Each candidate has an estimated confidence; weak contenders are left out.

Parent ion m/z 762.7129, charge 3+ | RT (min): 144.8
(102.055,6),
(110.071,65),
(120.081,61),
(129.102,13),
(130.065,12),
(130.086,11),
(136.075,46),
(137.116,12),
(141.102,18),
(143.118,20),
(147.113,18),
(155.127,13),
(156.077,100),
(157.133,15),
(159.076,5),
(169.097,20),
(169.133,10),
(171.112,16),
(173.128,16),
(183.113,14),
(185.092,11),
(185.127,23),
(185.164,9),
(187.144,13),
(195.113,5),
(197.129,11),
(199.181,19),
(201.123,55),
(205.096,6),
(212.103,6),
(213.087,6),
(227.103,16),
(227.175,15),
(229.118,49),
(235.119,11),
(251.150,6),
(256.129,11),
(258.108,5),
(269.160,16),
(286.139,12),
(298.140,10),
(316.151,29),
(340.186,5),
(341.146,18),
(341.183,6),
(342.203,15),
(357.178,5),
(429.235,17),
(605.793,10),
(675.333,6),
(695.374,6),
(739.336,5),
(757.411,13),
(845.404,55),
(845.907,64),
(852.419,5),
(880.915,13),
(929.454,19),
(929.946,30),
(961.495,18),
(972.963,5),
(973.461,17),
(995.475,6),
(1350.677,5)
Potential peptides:
#1 IDISPAPENPHFC[+57.0215]LSPELLH - probable, 90%
PTMs: carbamidomethylation on C13
Chemical formula: C103H156N26O31S
Theoretical neutral mass: 2285.1151 Da
Share of listed intensity explained: 63%
Cleavages seen: 9 of 19
From protein: Dedicator of cytokinesis protein 6 (DOCK6, Q96HP0)
Location: 498-517
Measured neutral mass: 2285.117 Da
Ion assignments:
- 156.077: y1
- 110.071: immonium H
- 845.907: y14^2+ isotope
- 120.081: immonium F
- 201.123: a2
- 845.404: y14^2+
- 229.118: b2
- 316.151: int DIS
- 169.097: int PA
- 199.181: int LL-CO
- 929.454: y16^2+
- 341.146: int PEN
- 141.102: int PA-CO
- 429.235: b4
- 269.160: y2
- 227.103: int PE
- 227.175: int LL
- 342.203: b3
- 880.915: y15^2+
- 235.119: int PH
- 185.092: int SP
- 256.129: int SPA
- 298.140: int APE
- 212.103: int NP
- 102.055: immonium E
- 675.333: y11^2+
- 251.150: y2-H2O
- 695.374: y6
- 972.963: y17^2+
- 340.186: int PEL

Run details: Sample from Homo sapiens. Sample conditions: material: formalin-fixed paraffin-embedded tumor tissue; clinical group: diffuse large B-cell lymphoma; mixed: patient tumor and super-SILAC cell line standard; extract: tryptic peptides, strong anion exchange fractionation. Ions fragmented via HCD.